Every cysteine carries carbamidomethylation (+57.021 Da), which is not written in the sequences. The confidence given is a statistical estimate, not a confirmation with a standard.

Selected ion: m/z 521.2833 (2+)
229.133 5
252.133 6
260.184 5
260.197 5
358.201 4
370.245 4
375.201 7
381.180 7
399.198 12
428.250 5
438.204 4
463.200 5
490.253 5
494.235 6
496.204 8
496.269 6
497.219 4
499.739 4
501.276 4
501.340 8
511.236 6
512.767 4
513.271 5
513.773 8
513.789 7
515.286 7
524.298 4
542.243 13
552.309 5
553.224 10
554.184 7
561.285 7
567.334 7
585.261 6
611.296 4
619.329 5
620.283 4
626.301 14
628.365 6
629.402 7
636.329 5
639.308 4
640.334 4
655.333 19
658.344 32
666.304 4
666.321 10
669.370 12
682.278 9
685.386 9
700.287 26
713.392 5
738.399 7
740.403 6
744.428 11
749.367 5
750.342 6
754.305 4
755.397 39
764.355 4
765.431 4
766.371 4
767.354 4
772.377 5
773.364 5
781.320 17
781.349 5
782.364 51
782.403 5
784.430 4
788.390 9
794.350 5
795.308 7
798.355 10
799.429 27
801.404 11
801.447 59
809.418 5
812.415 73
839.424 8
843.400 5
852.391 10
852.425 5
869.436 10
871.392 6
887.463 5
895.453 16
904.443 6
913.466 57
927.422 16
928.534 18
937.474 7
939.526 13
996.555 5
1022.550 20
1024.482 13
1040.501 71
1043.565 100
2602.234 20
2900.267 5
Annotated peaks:
ion	m/z
y2 +LK	260.197
y4 +DD	490.253
y5 +A	561.285
y6 +P	658.344
y7 +P	755.397
y8 +G	812.415
y9 +T	913.466
b6	552.309
b8 +DD	782.364
b9 +L	895.453
y3-17	358.201
y6-18	640.334
b8-18	764.355
precursor-17(2+)	512.767
int(GPP)	252.133
int(PPAD)	381.180
int(PPADD)	496.204
precursor-17(2+) iso1	513.271
ID: KTGPPADDLK
Probability correct: 0.99
PTMs: none
Elemental formula: C45H76N12O16
Calculated mass: 1040.5502 Da
Precursor mass error: +1.7 ppm
Backbone bonds with an ion: 8 of 9
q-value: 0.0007
Order not fixed by the main ion series: none

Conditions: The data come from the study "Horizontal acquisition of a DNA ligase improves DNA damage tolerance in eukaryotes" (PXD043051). This one is from Adineta vaga. Conditions of this sample: material: whole animal soluble protein extract. The proteins underwent trypsin digestion. These spectra were measured on timsTOF Pro.